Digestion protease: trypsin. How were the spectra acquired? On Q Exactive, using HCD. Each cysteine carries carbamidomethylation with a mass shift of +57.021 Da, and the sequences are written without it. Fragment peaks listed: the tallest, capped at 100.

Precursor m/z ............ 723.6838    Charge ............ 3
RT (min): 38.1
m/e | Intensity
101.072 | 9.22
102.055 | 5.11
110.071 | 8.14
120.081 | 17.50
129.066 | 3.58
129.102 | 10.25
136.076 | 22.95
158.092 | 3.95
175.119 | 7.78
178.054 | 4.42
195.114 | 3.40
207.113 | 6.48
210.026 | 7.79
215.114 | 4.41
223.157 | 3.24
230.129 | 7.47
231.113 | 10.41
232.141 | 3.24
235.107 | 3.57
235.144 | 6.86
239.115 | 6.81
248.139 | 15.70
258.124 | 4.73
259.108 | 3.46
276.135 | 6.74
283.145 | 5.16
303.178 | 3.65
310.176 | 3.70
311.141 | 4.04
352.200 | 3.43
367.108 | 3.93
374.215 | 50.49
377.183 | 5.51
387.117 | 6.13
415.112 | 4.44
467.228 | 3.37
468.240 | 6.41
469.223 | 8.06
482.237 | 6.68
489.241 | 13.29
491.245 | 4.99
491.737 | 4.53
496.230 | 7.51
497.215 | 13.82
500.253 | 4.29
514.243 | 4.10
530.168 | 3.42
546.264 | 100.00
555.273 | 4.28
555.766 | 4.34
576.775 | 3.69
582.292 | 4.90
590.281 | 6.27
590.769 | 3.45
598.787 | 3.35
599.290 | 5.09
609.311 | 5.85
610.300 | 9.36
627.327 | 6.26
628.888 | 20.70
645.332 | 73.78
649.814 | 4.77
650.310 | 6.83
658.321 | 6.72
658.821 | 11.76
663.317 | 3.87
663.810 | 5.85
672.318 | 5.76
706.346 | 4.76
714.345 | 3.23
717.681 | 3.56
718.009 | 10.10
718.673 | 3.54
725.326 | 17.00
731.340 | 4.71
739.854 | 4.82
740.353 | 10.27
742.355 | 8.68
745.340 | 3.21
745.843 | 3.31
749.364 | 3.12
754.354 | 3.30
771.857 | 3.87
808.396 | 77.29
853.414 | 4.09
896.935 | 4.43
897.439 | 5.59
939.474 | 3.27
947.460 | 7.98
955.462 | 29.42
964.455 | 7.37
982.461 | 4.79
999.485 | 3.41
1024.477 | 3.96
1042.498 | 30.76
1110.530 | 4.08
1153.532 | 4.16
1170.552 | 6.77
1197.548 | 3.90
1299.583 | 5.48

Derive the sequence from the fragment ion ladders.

The neutral mass calculated from the precursor m/z 723.6838 and charge 3+ is 2168.030 Da.

With water plus a proton (19.018) as the starting point, the y ladder from the C-terminus reads:
y1 175.119: +156.101 = R
y2 232.141: +57.022 = G
y3 303.178: +71.037 = A
y4 374.215: +71.037 = A
y5 489.241: +115.026 = D
y6 546.264: +57.023 = G
y7 645.332: +99.068 = V
y8 808.396: +163.064 = Y
y9 955.462: +147.066 = F
y10 1042.498: +87.036 = S
y11 1170.552: +128.054 = Q
y12 1299.583: +129.031 = E
Remainder from the last y ion to MH+: 869.45 = an unresolved gap

b ions: N-terminus first, starting mass one proton (1.007):
b2 276.135: +275.128 = perhaps F + Q, or K + M(+15.99) (order unknown)
b3 377.183: +101.048 = T
b4 514.243: +137.060 = H
b5 627.327: +113.084 = L/I
b6 742.355: +115.028 = D
b8 999.485: +257.130 = perhaps A + W, or E + K, or R + T (order unknown)

The complement of y 1299.583 lies 128.11 from b 742.355: K

So far the sequence reads [gap 275.128]THLDKEQSFYVGDAAGR, with masses in place of the unread parts. L stands for leucine or isoleucine, which have the same mass.

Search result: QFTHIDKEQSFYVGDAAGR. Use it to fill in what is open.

QF weighs 275.127, for the gap of 275.128.
Total: 2168.029 Da calculated, 2168.030 Da from the precursor.

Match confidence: 0.99
Ion assignments: 101.072 (a1), 102.055 (imm. E), 110.071 (imm. H), 120.081 (imm. F), 129.066 (internal AG), 136.076 (imm. Y), 158.092 (y1-NH3), 175.119 (y1), 207.113 (internal SF-CO), 215.114 (y2-NH3), 232.141 (y2), 235.107 (internal SF), 239.115 (internal TH), 248.139 (a2), 258.124 (b2-H2O), 259.108 (b2-NH3), 276.135 (b2), 283.145 (internal FY-CO), 303.178 (y3), 311.141 (internal FY), 352.200 (internal THI), 374.215 (y4), 377.183 (b3), 467.228 (internal THID), 469.223 (y9-H2O²⁺), 489.241 (y5), 491.245 (b8-H2O²⁺), 491.737 (b8-NH3²⁺), 496.230 (b4-H2O), 497.215 (b4-NH3), 500.253 (b8²⁺), 514.243 (b4), 546.264 (y6), 555.273 (b9-H2O²⁺), 555.766 (b9-NH3²⁺), 576.775 (y11-H2O²⁺), 598.787 (b10-H2O²⁺), 609.311 (b5-H2O), 610.300 (b5-NH3), 627.327 (b5), 645.332 (y7), 650.310 (y12²⁺), 672.318 (b11-H2O²⁺), 714.345 (y13²⁺), 717.681 (precursor-H2O³⁺), 718.009 (precursor-NH3³⁺), 725.326 (b6-NH3), 742.355 (b6), 754.354 (b12-NH3²⁺), 771.857 (y14²⁺), 808.396 (y8), 853.414 (b7-NH3), 896.935 (y16²⁺), 897.439 (y16²⁺+i), 947.460 (y17²⁺), 955.462 (y9), 982.461 (b8-NH3), 999.485 (b8), 1024.477 (y10-H2O), 1042.498 (y10), 1110.530 (b9-NH3), 1153.532 (y11-NH3), 1170.552 (y11), 1197.548 (b10-NH3), 1299.583 (y12)